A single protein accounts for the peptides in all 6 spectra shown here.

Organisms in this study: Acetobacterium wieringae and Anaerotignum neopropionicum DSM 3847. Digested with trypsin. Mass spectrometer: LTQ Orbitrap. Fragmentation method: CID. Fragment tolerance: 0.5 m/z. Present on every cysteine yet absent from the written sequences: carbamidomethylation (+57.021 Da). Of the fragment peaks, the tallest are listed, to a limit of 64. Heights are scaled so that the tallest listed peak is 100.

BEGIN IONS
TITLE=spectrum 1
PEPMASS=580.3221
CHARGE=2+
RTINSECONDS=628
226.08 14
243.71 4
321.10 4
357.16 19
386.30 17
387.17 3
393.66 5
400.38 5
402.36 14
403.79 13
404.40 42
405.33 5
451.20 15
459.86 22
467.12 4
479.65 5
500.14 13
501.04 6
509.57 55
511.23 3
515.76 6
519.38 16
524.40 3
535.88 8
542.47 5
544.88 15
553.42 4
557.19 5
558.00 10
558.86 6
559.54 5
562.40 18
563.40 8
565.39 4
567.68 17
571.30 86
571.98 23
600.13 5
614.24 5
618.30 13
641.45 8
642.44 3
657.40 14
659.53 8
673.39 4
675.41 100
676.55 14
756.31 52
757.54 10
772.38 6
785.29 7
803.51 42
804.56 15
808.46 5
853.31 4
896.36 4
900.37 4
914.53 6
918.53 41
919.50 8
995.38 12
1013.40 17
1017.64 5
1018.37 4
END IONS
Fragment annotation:
- y4, 404.40
- y5, 519.38
- y6, 618.30
- y7, 675.41
- y8, 803.51
- y8²⁺, 402.36
- y9, 918.53
- y9²⁺, 459.86
- y10, 1017.64
- y10²⁺, 509.57
- y11²⁺, 544.88
- b4, 357.16
- b6, 542.47
- b7, 641.45
- b8, 756.31
- b10, 914.53
- b11, 1013.40
- y4-H2O, 386.30
- y7-H2O, 657.40
- b6-H2O, 524.40
- b10-H2O, 896.36
- p-H2O²⁺, 571.30
- y4+i, 405.33
- b7+i, 642.44
- y7+i, 676.55
- y8+i, 804.56
- y9+i, 919.50
ID: AAVDKGVDGTVK
Certainty: 99%

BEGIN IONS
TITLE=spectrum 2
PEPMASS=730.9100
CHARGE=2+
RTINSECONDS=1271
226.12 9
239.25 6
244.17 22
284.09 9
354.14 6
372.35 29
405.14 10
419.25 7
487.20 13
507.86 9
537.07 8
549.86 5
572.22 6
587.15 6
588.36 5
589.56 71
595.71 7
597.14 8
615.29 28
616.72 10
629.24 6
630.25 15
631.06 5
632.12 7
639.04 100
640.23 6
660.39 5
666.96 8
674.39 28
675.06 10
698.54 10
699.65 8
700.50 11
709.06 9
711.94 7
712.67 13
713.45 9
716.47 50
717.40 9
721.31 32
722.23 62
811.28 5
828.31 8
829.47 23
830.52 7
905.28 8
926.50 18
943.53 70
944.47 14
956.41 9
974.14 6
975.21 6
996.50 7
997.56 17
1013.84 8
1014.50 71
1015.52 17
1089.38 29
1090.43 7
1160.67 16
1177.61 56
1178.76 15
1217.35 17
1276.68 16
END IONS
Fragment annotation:
- y2, 244.17
- y3, 372.35
- y4, 487.20
- y5, 615.29
- y6, 716.47
- y7, 829.47
- y8, 943.53
- y9, 1014.50
- y9²⁺, 507.86
- y10, 1177.61
- y10²⁺, 589.56
- y11, 1276.68
- y11²⁺, 639.04
- y12²⁺, 674.39
- b3, 284.09
- y2-H2O, 226.12
- y3-H2O, 354.14
- y8-NH3, 926.50
- y9-H2O, 996.50
- y9-NH3, 997.56
- y10-NH3, 1160.67
- a4, 419.25
- p-H2O²⁺, 722.23
- y6+i, 717.40
- y7+i, 830.52
- y8+i, 944.47
- y9+i, 1015.52
- y10+i, 1178.76
ID: IAVYANLTQDKPK
Certainty: 99%

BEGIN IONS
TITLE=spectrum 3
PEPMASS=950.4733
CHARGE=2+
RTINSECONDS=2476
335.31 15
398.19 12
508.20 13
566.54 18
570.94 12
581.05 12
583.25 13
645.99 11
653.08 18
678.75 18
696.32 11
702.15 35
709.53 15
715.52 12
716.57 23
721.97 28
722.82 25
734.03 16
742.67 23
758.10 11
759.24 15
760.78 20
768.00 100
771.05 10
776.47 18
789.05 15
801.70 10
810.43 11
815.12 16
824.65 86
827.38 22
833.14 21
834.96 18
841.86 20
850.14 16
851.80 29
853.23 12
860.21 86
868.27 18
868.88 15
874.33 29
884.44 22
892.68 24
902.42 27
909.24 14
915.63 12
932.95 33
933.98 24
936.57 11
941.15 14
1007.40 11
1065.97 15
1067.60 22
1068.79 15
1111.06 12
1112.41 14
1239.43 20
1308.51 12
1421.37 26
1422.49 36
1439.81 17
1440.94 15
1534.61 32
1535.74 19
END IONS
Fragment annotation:
- y8, 833.14
- y11, 1239.43
- b7, 789.05
- b12, 1308.51
- b13, 1421.37
- b14, 1534.61
- b14²⁺, 768.00
- b15²⁺, 824.65
- b16²⁺, 860.21
- y13-NH3, 1422.49
- b7-H2O, 771.05
- b13-H2O²⁺, 702.15
- p-H2O²⁺, 941.15
- b14+i, 1535.74
ID: AM(+15.99)LEAEKYDGPSLIIAY
Certainty: 99%

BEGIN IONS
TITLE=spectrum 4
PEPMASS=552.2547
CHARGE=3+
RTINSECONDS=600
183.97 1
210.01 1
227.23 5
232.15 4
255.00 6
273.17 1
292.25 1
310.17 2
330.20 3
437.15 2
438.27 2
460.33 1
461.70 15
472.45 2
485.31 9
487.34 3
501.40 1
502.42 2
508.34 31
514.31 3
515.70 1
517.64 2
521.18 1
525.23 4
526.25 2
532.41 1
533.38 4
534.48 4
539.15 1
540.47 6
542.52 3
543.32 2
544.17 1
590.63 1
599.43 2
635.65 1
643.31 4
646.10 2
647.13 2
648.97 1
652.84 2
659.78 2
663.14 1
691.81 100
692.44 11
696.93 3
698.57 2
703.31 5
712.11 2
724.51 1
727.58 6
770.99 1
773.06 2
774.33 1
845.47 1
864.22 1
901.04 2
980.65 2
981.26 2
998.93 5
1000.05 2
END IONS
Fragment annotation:
- y2, 232.15
- y11²⁺, 643.31
- y12²⁺, 691.81
- y12³⁺, 461.70
- y13²⁺, 727.58
- y13³⁺, 485.31
- y3-NH3, 330.20
- y14-H2O³⁺, 508.34
- b14-H2O²⁺, 703.31
ID: GGSAPSM(+15.99)PYTTNKDGR
Certainty: 99%

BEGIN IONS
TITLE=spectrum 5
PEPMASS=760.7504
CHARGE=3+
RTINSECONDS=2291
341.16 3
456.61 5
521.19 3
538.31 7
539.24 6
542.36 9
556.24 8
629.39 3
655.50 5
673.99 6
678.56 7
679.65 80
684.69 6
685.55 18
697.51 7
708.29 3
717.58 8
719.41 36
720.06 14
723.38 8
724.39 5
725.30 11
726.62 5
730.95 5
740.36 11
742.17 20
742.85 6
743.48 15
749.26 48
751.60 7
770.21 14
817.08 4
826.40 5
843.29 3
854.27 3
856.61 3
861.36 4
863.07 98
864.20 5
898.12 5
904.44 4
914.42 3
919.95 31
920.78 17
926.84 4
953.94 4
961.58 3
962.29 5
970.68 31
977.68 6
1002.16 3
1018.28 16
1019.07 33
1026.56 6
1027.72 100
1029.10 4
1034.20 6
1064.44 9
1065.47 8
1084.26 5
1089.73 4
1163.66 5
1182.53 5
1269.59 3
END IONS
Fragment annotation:
- y5, 542.36
- y6, 655.50
- y11, 1269.59
- y13²⁺, 719.41
- y14²⁺, 770.21
- y15²⁺, 863.07
- y16²⁺, 919.95
- y17²⁺, 970.68
- y19²⁺, 1084.26
- y19³⁺, 723.38
- b3, 341.16
- b5, 556.24
- b6, 742.17
- b7, 843.29
- b13²⁺, 749.26
- b17²⁺, 953.94
- b5-H2O, 538.31
- b6-NH3, 725.30
- b7-NH3, 826.40
- b13-H2O²⁺, 740.36
- y18²⁺ or y9, 1027.72
ID: LLNTNWTPAELDEKLPANLK
Certainty: 99%

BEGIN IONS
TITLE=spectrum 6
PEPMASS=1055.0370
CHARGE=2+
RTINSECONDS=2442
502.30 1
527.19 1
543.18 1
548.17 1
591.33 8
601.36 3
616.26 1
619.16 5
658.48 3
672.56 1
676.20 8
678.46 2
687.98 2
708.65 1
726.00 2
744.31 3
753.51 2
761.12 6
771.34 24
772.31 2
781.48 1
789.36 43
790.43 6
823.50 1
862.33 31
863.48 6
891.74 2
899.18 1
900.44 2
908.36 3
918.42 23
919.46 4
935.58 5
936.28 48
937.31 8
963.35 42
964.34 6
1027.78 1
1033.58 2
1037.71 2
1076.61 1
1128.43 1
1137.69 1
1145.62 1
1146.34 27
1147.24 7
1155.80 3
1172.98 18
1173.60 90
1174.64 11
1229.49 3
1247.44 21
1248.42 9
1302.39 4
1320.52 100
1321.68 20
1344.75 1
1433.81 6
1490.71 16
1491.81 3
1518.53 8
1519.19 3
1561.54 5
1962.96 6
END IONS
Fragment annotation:
- y6, 678.46
- y8, 862.33
- y9, 963.35
- y11, 1173.60
- y12, 1320.52
- y13, 1433.81
- y14, 1490.71
- y15, 1561.54
- b6, 619.16
- b7, 676.20
- b8, 789.36
- b9, 936.28
- b11, 1146.34
- b12, 1247.44
- b15, 1518.53
- b19, 1962.96
- y12-H2O, 1302.39
- b6-H2O, 601.36
- b7-H2O, 658.48
- b8-H2O, 771.34
- b9-H2O, 918.42
- b12-H2O, 1229.49
- a9, 908.36
- b8-H2O+i, 772.31
- b8+i, 790.43
- y8+i, 863.48
- b9-H2O+i, 919.46
- b9+i, 937.31
- y9+i, 964.34
- b11+i, 1147.24
- y11+i, 1174.64
- b12+i, 1248.42
- y12+i, 1321.68
- y14+i, 1491.81
ID: AFTEVAGIFPITPSSPM(+15.99)AEK
Certainty: 99%

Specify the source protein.
Pyruvate:ferredoxin oxidoreductase (nifJ_3, A0A136WEC6, Anaerotignum neopropionicum).

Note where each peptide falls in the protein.
AFTEVAGIFPITPSSPMAEK (20-39), IAVYANLTQDKPK (375-387), LLNTNWTPAELDEKLPANLK (511-530), AAVDKGVDGTVK (603-614), GGSAPSMPYTTNKDGR (847-862), AMLEAEKYDGPSLIIAY (1058-1074).

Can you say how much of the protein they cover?
Of the 1175 residues in the protein, the peptides cover 98, or 8%.